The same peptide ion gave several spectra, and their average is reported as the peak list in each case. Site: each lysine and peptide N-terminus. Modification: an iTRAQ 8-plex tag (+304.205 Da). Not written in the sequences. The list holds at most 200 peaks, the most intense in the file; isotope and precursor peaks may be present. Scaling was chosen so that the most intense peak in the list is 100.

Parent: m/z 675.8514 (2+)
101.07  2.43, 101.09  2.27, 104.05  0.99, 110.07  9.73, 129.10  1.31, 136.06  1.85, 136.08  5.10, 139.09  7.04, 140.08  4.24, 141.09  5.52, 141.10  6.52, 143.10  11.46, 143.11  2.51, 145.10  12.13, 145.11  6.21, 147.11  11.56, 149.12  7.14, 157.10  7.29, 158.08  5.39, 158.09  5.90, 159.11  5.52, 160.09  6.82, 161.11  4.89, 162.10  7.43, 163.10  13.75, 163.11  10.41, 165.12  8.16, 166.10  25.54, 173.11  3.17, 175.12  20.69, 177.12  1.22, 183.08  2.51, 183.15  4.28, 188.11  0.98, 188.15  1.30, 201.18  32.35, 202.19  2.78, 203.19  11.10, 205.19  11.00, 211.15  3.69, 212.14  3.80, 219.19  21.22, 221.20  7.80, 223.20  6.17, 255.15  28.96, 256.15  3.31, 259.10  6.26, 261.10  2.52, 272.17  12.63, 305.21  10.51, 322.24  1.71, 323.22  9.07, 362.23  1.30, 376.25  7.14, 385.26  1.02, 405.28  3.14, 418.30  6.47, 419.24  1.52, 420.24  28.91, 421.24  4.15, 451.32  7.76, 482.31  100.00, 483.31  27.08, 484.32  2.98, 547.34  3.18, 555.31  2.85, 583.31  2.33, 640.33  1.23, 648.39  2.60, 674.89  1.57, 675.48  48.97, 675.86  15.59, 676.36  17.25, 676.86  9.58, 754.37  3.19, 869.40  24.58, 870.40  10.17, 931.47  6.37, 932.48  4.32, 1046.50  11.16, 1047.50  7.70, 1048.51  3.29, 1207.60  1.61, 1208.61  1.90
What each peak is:
482.31  y_4
255.15  y_2-NH3
420.24  b_1
483.31  y_4 iso1
869.40  b_5
175.12  y_1
676.36  parent^2+ iso1
675.86  parent^2+
272.17  y_2
305.21  tag ion
870.40  b_5 iso1
676.86  parent^2+ iso2
931.47  y_8
158.09  y_1-NH3
136.08  Y immonium
932.48  y_8 iso1
421.24  b_1 iso1
256.15  y_2-NH3 iso1
754.37  b_4
484.32  y_4 iso2
555.31  a_2
583.31  b_2
640.33  b_3
385.26  y_3
Rank 1: DYGNDPLPR
Probability correct: 0.99
Calculated monoisotopic mass: 1349.6882 Da | Protein match: 1-(5-phosphoribosyl)-5-[(5-phosphoribosylamino)methylideneamino] imidazole-4-carboxamide isomerase (hisA, P10371) | Position in protein: 26-34 | Residues the ladder does not order: none

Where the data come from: Organism(s): Escherichia coli. Frag. method: HCD.